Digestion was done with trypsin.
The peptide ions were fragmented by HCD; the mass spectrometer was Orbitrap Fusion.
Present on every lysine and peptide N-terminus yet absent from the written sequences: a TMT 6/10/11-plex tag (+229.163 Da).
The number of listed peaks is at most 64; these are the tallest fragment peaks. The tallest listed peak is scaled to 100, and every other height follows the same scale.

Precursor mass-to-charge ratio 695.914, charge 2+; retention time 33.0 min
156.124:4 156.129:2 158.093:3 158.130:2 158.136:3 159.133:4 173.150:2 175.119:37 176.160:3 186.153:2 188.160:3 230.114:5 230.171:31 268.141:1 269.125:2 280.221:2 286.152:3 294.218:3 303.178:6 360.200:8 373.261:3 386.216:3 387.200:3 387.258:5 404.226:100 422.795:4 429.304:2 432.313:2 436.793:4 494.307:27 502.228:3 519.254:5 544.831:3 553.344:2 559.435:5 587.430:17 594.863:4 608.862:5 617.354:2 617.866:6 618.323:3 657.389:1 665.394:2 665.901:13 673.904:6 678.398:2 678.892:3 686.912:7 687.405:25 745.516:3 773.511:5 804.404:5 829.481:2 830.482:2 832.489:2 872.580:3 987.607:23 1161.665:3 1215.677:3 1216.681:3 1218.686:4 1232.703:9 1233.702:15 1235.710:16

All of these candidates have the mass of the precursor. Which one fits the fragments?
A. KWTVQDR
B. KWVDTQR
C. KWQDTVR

B. b and y ions matched in the spectrum: 6 for A, 13 for B and 6 for C.

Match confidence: high
Identified fragments:
158.093,y1-NH3
175.119,y1
230.114,internal TQ
230.171,intact tag
286.152,y2-NH3
303.178,y2
386.216,y3-H2O
387.200,y3-NH3
404.226,y3
494.307,b4 2+
502.228,y4-NH3
519.254,y4
544.831,b5 2+
559.435,a1
587.430,b1
608.862,b6 2+
618.323,y5
686.912,precursor-H2O 2+
687.405,precursor-NH3 2+
745.516,a2
773.511,b2
804.404,y6
872.580,b3
987.607,b4